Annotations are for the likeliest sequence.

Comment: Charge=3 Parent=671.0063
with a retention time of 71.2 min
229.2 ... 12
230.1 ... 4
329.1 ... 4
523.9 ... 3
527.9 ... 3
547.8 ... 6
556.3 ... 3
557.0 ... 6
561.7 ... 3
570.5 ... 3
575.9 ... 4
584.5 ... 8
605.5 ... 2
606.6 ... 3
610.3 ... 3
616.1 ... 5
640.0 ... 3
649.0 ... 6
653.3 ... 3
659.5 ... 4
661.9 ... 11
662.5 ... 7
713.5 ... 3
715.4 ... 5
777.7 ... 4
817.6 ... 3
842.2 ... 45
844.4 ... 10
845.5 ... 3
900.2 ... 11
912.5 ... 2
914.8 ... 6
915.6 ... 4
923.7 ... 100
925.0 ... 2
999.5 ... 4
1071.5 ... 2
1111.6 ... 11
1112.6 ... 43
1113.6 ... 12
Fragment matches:
m/z 329.1: y2
m/z 715.4: y5
m/z 844.4: y6
m/z 1071.5: y8
m/z 900.2: y14 2+
m/z 713.5: b12 2+
m/z 777.7: b13 2+
m/z 842.2: b14 2+
m/z 923.7: b15 2+
m/z 584.5: b10 2+ or b5
m/z 845.5: y6 M+1
Leading candidate: IVKNENLENLEEKEYF
Chance of being right: 99%
Modified residues: none | Formula: C90H139N21O31 | Precursor error: +1.2 ppm | Share of listed intensity explained: 52% | Observed mass: 2009.997 Da | Residues the ladder does not order: I1-V2, K3-E8, N9-L10

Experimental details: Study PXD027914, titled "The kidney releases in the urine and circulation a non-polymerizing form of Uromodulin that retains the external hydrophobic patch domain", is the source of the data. Species sampled: Homo sapiens. Sample details: method: Orbitrap Fusion Lumos, chymotrypsin digest, CID. The peptides result from digestion with chymotrypsin. Ion dissociation was performed by CID. Fragment tolerance: 0.5 m/z.